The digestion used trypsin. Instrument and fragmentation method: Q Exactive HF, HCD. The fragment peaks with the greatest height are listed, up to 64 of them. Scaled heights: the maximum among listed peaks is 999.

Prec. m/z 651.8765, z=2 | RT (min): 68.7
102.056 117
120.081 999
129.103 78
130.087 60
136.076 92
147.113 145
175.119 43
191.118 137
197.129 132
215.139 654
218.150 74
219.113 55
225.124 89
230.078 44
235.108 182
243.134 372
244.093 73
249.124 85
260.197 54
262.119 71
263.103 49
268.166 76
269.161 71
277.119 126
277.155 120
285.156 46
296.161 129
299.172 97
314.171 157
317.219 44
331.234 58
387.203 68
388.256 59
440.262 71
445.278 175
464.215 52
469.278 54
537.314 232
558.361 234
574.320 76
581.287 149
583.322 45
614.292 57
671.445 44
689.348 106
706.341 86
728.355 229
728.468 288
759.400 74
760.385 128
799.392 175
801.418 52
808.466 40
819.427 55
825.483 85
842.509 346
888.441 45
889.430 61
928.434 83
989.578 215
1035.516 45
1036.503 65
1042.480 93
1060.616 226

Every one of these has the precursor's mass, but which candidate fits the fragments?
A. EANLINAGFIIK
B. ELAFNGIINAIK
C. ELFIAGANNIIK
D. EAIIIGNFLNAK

B, ELAFNGIINAIK. b and y ions matched in the spectrum: 2 for A, 12 for B, 5 for C and 5 for D.

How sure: secure
Peak identities:
m/z 102.06: a1+
m/z 120.08: F immonium
m/z 129.10: y1-H2O+
m/z 130.09: y1-NH3+
m/z 147.11: y1+
m/z 191.12: AF-CO internal
m/z 215.14: a2+
m/z 219.11: AF internal
m/z 225.12: b2-H2O+
m/z 243.13: b2+
m/z 260.20: y2+
m/z 262.12: FN internal
m/z 285.16: NGI internal
m/z 296.16: b3-H2O+
m/z 299.17: INA internal
m/z 314.17: b3+
m/z 331.23: y3+
m/z 445.28: y4+
m/z 558.36: y5+
m/z 614.29: b6-H2O+
m/z 671.45: y6+
m/z 728.36: b7-NH3+
m/z 728.47: y7+
m/z 825.48: y8-NH3+
m/z 842.51: y8+
m/z 989.58: y9+
m/z 1060.62: y10+